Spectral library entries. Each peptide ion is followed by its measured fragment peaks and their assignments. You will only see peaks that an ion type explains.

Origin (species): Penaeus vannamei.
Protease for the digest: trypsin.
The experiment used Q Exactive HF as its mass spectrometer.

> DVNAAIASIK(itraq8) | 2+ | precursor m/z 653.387
m/z 187.11 (I 22) <a2>; m/z 215.10 (I 15) <b2>; m/z 329.15 (I 29) <b3>
m/z 400.18 (I 35) <b4>; m/z 451.31 (I 100) <y1>; m/z 471.22 (I 23) <b5>
m/z 564.40 (I 17) <y2>; m/z 651.43 (I 23) <y3>; m/z 722.47 (I 39) <y4>
Certainty: very strong